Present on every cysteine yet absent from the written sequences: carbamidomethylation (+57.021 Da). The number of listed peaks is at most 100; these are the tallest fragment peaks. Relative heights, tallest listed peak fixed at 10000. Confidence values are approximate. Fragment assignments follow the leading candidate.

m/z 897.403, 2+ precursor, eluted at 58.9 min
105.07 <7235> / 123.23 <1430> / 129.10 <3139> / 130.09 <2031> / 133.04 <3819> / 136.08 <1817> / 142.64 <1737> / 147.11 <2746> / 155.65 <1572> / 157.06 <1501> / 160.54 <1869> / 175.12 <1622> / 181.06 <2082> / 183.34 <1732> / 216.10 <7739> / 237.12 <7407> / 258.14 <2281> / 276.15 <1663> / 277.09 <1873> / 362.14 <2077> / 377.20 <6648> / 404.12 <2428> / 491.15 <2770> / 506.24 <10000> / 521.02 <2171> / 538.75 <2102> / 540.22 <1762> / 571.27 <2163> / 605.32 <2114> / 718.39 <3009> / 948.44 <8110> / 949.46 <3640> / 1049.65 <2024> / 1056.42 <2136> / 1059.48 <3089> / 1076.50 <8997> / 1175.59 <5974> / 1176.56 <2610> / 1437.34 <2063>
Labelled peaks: 147.11 y1 +K; 276.15 y2 +E; 377.20 y3 +T; 506.24 y4 +E; 605.32 y5 +V; 718.39 y6 +L; 948.44 y8 +DD; 1076.50 y9 +Q; 538.75 y9^2; 1175.59 y10 +V; 216.10 b2 +SQ; 129.10 y1-H2O; 130.09 y1-NH3; 258.14 y2-H2O; 1059.48 y9-NH3; 133.04 Imm-C(cam)
Candidate peptides: {"SQCNQVQDDLVETEK isolated at M+1": "55%", "SQCN[Deamidated]QVQDDLVETEK": "35%"}
Taxon: Homo sapiens

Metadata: The sample was taken from Homo sapiens. Conditions of this sample: material: ejaculated spermatozoa. The proteins had been digested by trypsin. Fragmentation by HCD.